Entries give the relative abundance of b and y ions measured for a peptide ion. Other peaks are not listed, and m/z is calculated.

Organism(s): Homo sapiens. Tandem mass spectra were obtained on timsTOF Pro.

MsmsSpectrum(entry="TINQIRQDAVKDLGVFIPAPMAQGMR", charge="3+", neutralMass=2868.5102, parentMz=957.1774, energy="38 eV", peaks=[(306.159, 52, "y2"), (748.415, 457, "b13++"), (790.370, 237, "y7"), (826.460, 619, "b15++"), (854.484, 370, "b7"), (861.407, 289, "y8"), (956.536, 515, "b17++"), (958.460, 231, "y9"), (1005.063, 670, "b18++"), (1040.548, 515, "b9"), (1072.553, 1000, "y20++"), (1139.617, 358, "b10"), (1218.612, 393, "y11")])

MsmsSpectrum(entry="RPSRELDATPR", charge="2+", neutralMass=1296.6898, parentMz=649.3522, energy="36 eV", peaks=[(272.172, 929, "y2"), (373.219, 1000, "y3"), (444.257, 917, "y4"), (925.485, 619, "b8"), (1044.543, 548, "y9"), (1123.585, 595, "b10"), (1141.596, 583, "y10")])

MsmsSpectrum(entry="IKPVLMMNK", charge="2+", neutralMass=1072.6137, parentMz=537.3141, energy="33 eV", peaks=[(261.156, 196, "y2"), (392.196, 505, "y3"), (523.237, 433, "y4"), (636.321, 289, "y5"), (735.389, 356, "y6"), (832.442, 1000, "y7")])

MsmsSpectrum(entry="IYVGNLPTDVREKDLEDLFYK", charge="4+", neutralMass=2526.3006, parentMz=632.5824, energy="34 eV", peaks=[(229.126, 618, "y3++"), (277.155, 878, "b2"), (310.176, 1000, "y2"), (457.245, 553, "y3"), (547.287, 789, "b5"), (570.329, 154, "y4"), (660.372, 585, "b6"), (685.356, 618, "y5"), (728.378, 837, "y11++"), (777.912, 675, "y12++"), (814.398, 708, "y6"), (835.425, 683, "y13++"), (885.949, 691, "y14++"), (934.475, 764, "y15++"), (991.017, 862, "y16++"), (1076.550, 789, "y18++")])

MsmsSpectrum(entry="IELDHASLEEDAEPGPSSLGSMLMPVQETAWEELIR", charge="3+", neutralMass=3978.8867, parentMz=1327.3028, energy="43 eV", peaks=[(659.372, 839, "y5"), (735.883, 1000, "y12++"), (995.966, 862, "b19++"), (1146.579, 678, "y9"), (1255.575, 552, "b24++"), (1264.630, 828, "y23++"), (1323.606, 609, "b12"), (1329.151, 276, "y24++"), (1452.649, 609, "b13"), (1470.759, 402, "y12")])

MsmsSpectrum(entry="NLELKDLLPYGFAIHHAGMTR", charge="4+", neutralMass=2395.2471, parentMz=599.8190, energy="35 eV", peaks=[(276.167, 447, "y2"), (357.177, 326, "b3"), (405.195, 579, "y7++"), (464.229, 400, "y4"), (470.261, 321, "b4"), (535.266, 874, "y5"), (570.790, 568, "y10++"), (600.337, 305, "b10++"), (672.325, 442, "y6"), (680.833, 1000, "y12++"), (713.383, 384, "b6"), (729.359, 432, "y13++"), (809.384, 279, "y7"), (826.467, 332, "b7"), (922.468, 184, "y8"), (939.551, 442, "b8"), (993.505, 484, "y9"), (1457.711, 316, "y13")])

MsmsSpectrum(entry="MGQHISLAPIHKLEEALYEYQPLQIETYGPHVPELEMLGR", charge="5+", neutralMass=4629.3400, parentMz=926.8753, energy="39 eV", peaks=[(476.265, 798, "y4"), (593.313, 807, "b11++"), (667.848, 1000, "y12++"), (718.392, 965, "y6"), (749.380, 860, "y13++"), (799.903, 912, "y14++"), (838.424, 465, "b8"), (842.946, 719, "b15++"), (864.425, 588, "y15++"), (920.967, 465, "y16++"), (935.006, 430, "b17++"), (944.487, 491, "y8"), (984.996, 605, "y17++"), (1016.538, 754, "b18++"), (1041.538, 684, "y18++"), (1081.059, 421, "b19++"), (1090.064, 825, "y19++"), (1154.094, 658, "y20++"), (1162.591, 675, "b20++"), (1185.620, 631, "b11"), (1226.620, 728, "b21++"), (1235.625, 553, "y21++")])

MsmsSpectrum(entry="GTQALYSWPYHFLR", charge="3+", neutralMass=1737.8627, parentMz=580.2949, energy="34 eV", peaks=[(358.172, 627, "b4"), (416.727, 391, "y6++"), (435.271, 873, "y3"), (553.283, 1000, "y8++"), (832.446, 327, "y6"), (1018.526, 200, "y7"), (1268.621, 282, "y9")])

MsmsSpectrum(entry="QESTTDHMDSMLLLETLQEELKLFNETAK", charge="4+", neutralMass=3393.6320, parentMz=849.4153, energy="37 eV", peaks=[(562.283, 534, "y5"), (566.714, 699, "b10++"), (632.234, 473, "b11++"), (688.776, 425, "b12++"), (822.436, 390, "y7"), (896.970, 390, "y15++"), (930.362, 596, "b8"), (953.512, 1000, "y16++"), (1010.054, 925, "y17++"), (1037.477, 212, "b18++"), (1321.700, 438, "y11")])

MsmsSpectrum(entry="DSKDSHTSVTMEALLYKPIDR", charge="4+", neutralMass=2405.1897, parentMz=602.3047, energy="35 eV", peaks=[(290.146, 465, "y2"), (386.167, 1000, "b7++"), (396.224, 70, "y6++"), (500.283, 419, "y4"), (529.741, 868, "b10++"), (595.261, 876, "b11++"), (628.378, 481, "y5"), (670.279, 798, "b6"), (751.843, 550, "b14++"), (791.441, 318, "y6"), (904.525, 310, "y7"), (1058.475, 380, "b10"), (1088.646, 582, "y9")])

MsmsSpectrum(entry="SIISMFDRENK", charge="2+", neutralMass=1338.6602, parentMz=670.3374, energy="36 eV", peaks=[(314.207, 1000, "b3"), (546.299, 613, "y4"), (661.326, 747, "y5"), (939.435, 947, "y7"), (1026.467, 800, "y8"), (1139.551, 973, "y9")])

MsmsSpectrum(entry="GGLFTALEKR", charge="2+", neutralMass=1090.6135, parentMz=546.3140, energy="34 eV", peaks=[(303.214, 650, "y2"), (375.203, 508, "b4"), (432.257, 817, "y3"), (476.250, 158, "b5"), (545.341, 542, "y4"), (616.378, 792, "y5"), (717.425, 1000, "y6"), (864.494, 692, "y7")])